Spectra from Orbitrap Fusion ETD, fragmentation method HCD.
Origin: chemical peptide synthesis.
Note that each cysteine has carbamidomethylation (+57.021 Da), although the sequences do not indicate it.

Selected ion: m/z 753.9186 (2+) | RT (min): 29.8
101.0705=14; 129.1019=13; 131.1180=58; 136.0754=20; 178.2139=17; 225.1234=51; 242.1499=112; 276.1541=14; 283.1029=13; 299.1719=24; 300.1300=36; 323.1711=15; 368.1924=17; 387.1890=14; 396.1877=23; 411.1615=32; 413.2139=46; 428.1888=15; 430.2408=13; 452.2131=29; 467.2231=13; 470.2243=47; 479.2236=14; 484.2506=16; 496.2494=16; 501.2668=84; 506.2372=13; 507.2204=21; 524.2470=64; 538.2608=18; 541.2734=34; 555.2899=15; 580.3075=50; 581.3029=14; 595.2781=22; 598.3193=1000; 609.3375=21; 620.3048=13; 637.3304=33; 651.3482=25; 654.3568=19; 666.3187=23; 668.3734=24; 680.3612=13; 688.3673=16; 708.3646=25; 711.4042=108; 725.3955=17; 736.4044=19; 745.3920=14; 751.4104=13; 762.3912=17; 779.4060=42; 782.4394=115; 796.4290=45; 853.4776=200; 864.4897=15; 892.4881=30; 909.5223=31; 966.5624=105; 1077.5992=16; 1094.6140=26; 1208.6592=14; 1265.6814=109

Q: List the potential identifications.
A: LQGNQLAALPPQEK
P(correct): 99%
Competing matches: -

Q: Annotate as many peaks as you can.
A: 101.0705 = immonium Q, 129.1019 = y1-H2O, 225.1234 = b2-NH3, 242.1499 = b2, 276.1541 = y2, 299.1719 = b3, 300.1300 = int(QGN), 323.1711 = int(PPQ), 387.1890 = y3-NH3, 396.1877 = b4-NH3, 413.2139 = b4, 428.1888 = int(QGNQ), 452.2131 = int(PPQE), 501.2668 = y4, 524.2470 = b5-NH3, 541.2734 = b5, 580.3075 = y5-H2O, 581.3029 = y5-H2O isotope, 598.3193 = y5, 637.3304 = b6-NH3, 654.3568 = b6, 688.3673 = y13-H2O++, 708.3646 = b7-NH3, 711.4042 = y6, 725.3955 = b7, 779.4060 = b8-NH3, 782.4394 = y7, 796.4290 = b8, 853.4776 = y8, 892.4881 = b9-NH3, 909.5223 = b9, 966.5624 = y9, 1077.5992 = y10-NH3, 1094.6140 = y10, 1208.6592 = y11, 1265.6814 = y12

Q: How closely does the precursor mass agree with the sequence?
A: The calculated m/z is 753.9174, so the error is +1.6 ppm.

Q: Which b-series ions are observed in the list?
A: b2, b3, b4, b5, b6, b7, b8 and b9.